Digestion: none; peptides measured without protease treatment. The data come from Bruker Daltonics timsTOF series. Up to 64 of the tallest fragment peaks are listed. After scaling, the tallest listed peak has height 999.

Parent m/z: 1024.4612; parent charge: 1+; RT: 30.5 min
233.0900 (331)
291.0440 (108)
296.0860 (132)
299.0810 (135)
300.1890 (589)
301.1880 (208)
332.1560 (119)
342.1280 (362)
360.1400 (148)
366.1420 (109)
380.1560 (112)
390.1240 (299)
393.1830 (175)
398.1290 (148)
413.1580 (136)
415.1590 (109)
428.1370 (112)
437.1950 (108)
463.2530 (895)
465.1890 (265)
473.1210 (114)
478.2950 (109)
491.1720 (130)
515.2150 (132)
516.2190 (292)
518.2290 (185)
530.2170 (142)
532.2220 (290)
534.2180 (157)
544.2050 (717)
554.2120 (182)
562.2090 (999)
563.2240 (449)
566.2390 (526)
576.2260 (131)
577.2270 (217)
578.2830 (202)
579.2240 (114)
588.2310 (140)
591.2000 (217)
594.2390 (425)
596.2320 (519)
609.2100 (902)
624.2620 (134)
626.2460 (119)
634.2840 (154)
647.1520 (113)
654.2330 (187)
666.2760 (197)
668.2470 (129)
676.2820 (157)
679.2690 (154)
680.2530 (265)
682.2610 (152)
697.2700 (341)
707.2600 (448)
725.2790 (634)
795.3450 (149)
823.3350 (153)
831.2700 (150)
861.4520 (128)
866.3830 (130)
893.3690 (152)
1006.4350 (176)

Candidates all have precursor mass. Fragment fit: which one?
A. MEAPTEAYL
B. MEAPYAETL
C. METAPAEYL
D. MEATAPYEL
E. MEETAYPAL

E
b and y ions with a match: 2 for A, 1 for B, 2 for C, 1 for D and 7 for E.

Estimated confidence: 0.99
Fragment ions: y(3) (300.1890) | y(4) (463.2530) | b(3) (390.1240) | b(4) (491.1720) | b(5) (562.2090) | b(6) (725.2790) | b(8) (893.3690) | b(5)-H2O (544.2050) | b(6)-H2O (707.2600) | a(2) (233.0900) | a(5) (534.2180) | a(6) (697.2700) | parent-H2O (1006.4350) | int AYP (332.1560) | int EET-H2O (342.1280) | int EET (360.1400) | int ETAY (465.1890) | y(3) iso1 (301.1880)